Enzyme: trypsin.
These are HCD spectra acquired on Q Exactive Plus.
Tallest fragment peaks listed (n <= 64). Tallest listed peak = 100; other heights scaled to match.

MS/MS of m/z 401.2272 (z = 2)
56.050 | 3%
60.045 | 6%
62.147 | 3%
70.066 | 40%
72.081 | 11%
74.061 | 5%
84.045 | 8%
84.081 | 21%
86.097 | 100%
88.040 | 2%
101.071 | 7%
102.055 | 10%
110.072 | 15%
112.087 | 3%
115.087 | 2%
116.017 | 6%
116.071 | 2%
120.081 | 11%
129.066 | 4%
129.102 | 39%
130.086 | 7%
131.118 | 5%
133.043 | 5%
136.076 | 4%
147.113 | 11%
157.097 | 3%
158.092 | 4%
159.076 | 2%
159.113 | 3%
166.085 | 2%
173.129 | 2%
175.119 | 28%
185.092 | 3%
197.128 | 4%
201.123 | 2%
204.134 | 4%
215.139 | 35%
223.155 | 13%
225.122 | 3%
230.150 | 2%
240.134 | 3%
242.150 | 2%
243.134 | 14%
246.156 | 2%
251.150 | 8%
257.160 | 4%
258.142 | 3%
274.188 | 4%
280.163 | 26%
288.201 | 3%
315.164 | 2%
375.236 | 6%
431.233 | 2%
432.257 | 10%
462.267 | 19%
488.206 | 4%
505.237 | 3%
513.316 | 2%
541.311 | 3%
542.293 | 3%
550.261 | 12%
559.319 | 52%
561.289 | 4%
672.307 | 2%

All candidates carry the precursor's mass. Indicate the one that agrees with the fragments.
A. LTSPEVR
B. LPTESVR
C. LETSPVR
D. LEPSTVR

The answer is D, LEPSTVR. Matched b and y fragment ions: 3 for A, 2 for B, 5 for C and 7 for D.

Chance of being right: 98%
Marked peaks:
60.05 Imm-S
70.07 Imm-P
72.08 Imm-V
74.06 Imm-T
84.05 Imm-E-H2O
86.10 Imm-L/I
102.06 Imm-E
112.09 Imm-R-NH3
157.10 int PS-CO
158.09 y1-NH3
173.13 int TV-CO
175.12 y1
185.09 int PS
201.12 int TV
215.14 a2
225.12 b2-H2O
243.13 b2
257.16 y2-NH3
274.19 y2
280.16 y5²⁺
375.24 y3
462.27 y4
541.31 y5-H2O
542.29 y5-NH3
559.32 y5